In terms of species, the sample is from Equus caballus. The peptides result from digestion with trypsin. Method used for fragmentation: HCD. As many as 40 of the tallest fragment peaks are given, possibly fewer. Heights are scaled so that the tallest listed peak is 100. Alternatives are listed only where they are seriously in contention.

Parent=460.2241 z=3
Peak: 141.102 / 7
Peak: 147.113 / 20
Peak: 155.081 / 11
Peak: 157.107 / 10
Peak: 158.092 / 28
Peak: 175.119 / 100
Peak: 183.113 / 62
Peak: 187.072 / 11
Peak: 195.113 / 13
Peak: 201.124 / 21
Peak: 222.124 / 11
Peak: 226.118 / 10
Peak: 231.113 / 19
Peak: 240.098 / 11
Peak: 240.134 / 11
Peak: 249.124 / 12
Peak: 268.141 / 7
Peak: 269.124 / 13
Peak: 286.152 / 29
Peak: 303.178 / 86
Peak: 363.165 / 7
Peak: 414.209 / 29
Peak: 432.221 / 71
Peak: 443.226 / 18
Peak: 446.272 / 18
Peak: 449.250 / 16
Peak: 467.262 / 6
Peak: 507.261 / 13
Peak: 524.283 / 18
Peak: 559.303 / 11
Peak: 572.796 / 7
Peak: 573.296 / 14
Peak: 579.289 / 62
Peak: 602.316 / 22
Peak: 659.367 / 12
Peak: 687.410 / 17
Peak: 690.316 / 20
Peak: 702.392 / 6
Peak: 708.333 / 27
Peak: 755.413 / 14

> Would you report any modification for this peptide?
Negative.

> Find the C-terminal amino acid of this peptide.
R = arginine.

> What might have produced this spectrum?
EVKQGEEFEQR - 99%

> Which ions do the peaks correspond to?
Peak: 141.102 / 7 [unknown]
Peak: 147.113 / 20 [unknown]
Peak: 155.081 / 11 [unknown]
Peak: 157.107 / 10 [y1-18]
Peak: 158.092 / 28 [y1-17]
Peak: 175.119 / 100 [y1]
Peak: 183.113 / 62 [unknown]
Peak: 187.072 / 11 [internal GE]
Peak: 195.113 / 13 [unknown]
Peak: 201.124 / 21 [a2]
Peak: 222.124 / 11 [unknown]
Peak: 226.118 / 10 [unknown]
Peak: 231.113 / 19 [unknown]
Peak: 240.098 / 11 [unknown]
Peak: 240.134 / 11 [unknown]
Peak: 249.124 / 12 [unknown]
Peak: 268.141 / 7 [unknown]
Peak: 269.124 / 13 [unknown]
Peak: 286.152 / 29 [y2-17]
Peak: 303.178 / 86 [y2]
Peak: 363.165 / 7 [unknown]
Peak: 414.209 / 29 [y3-18]
Peak: 432.221 / 71 [y3]
Peak: 443.226 / 18 [internal KQGE]
Peak: 446.272 / 18 [unknown]
Peak: 449.250 / 16 [unknown]
Peak: 467.262 / 6 [b4-18]
Peak: 507.261 / 13 [unknown]
Peak: 524.283 / 18 [b5-18]
Peak: 559.303 / 11 [unknown]
Peak: 572.796 / 7 [unknown]
Peak: 573.296 / 14 [unknown]
Peak: 579.289 / 62 [y4]
Peak: 602.316 / 22 [unknown]
Peak: 659.367 / 12 [unknown]
Peak: 687.410 / 17 [unknown]
Peak: 690.316 / 20 [y5-18]
Peak: 702.392 / 6 [unknown]
Peak: 708.333 / 27 [y5]
Peak: 755.413 / 14 [unknown]

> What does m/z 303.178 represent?
It is y2 at m/z 303.178: the last 2 residues (QR), charge 1+.

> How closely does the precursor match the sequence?
With a calculated m/z of 460.2248, the error comes to -1.4 ppm.

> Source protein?
Adenylate kinase isoenzyme 1 (AK1, A0A3Q2IFY3), residues 184 to 194; the same sequence is also encoded elsewhere (other genes: 1).

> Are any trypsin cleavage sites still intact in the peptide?
1, located after K3.